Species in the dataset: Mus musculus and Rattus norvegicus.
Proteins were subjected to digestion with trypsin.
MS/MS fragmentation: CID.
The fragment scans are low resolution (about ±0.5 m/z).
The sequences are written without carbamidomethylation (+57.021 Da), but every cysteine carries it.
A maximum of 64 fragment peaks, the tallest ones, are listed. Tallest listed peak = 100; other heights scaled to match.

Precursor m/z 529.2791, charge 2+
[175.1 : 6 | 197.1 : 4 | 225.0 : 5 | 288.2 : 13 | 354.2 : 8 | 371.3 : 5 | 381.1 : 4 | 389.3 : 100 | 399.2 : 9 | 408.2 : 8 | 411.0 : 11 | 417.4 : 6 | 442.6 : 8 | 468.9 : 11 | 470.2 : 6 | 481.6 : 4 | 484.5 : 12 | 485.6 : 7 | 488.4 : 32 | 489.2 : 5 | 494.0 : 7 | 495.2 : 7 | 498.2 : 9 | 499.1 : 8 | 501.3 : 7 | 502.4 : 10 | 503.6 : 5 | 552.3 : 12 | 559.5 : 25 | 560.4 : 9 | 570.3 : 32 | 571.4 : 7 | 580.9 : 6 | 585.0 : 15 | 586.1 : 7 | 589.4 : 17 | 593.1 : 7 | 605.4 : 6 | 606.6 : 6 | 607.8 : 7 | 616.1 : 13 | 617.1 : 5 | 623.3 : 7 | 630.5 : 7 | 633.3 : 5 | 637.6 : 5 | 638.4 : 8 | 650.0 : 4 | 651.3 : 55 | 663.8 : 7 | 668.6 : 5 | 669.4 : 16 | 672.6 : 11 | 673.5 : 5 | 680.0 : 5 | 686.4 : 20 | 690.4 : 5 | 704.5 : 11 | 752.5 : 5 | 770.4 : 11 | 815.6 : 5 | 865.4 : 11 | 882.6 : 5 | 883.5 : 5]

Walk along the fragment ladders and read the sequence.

Precursor: m/z 529.2791; charge: 2+; neutral mass: 1056.544 Da.

y ions, from the C-terminus, starting at water plus a proton (19.018):
y1 175.1: +156.1 = R
y2 288.2: +113.1 = L/I
y3 389.3: +101.1 = T
y4 488.4: +99.1 = V
y5 589.4: +101.0 = T
y6 704.5: +115.1 = D
From: last y ion; to: whole peptide (MH+); difference: 353.1 = a gap of unknown composition

Beginning at a proton (1.007), read the b ions from the N-terminus:
b? 354.2: +353.2 = a gap of unknown composition
b? 570.3: +216.1 = a gap (could be D + T, or E + S, in either order)
b? 669.4: +99.1 = V
b? 770.4: +101.0 = T
b? 883.5: +113.1 = L/I
Remainder from the last b ion to MH+ minus water: 156.0 = R

What the steps support is [353.2]DTVTLR; they leave the rest open. Read L as L or I.

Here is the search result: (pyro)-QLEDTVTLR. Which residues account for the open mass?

- (pyro)-QLE: calculated 353.159, observed 353.2
The peptide's calculated mass is 1056.545 Da.

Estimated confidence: firm, 99%
Annotation: y3 389.3 | b6-H2O 651.3 | y4 488.4 | b5 570.3 | y6-H2O 686.4 | y5 589.4 | b6 669.4 | y2 288.2 | b5-H2O 552.3 | y6 704.5 | b7 770.4 | b8-H2O 865.4 | b3 354.2 | y1 175.1 | y4 M+1 489.2 | b8 883.5 | y3-H2O 371.3